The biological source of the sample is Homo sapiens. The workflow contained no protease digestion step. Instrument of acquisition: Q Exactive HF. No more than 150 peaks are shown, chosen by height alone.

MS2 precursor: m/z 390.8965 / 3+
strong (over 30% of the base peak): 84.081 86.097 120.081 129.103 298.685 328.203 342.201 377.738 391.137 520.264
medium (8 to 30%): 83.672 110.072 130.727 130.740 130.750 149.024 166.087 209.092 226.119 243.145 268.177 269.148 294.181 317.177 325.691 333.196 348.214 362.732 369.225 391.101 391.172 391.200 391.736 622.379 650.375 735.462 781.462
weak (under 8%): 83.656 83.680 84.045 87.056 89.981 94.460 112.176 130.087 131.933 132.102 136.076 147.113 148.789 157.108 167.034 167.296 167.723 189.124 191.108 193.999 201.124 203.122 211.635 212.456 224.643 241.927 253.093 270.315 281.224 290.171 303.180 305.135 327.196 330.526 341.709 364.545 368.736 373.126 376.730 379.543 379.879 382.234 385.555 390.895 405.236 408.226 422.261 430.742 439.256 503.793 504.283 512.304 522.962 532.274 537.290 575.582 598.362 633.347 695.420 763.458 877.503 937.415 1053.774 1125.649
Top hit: KRHDLLNKF (99%)
PTMs: none
Formula: C53H87N17O13
Backbone bonds with an ion: 6 of 8
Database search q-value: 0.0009
Precursor neutral mass: 1169.668 Da
Order not shown by the fragments: K1-H3
Fragment matches:
  84.081 imm K-NH3
  86.097 imm L/I
  87.056 imm N
  110.072 imm H
  120.081 imm F
  166.087 y1
  203.122 b3-NH3^2+
  211.635 b3^2+
  268.177 b2-NH3
  269.148 b4^2+
  294.181 y2
  317.177 b5-NH3^2+
  325.691 b5^2+
  342.201 internal DLL
  382.234 b6^2+
  390.895 precursor^3+
  405.236 b3-NH3
  408.226 y3
  422.261 b3
  430.742 b7-NH3^2+
  439.256 b7^2+
  504.283 y4-NH3
  520.264 b4-NH3
  537.290 b4
  622.379 a5
  633.347 b5-NH3
  650.375 b5
  735.462 a6
  763.458 b6
  877.503 b7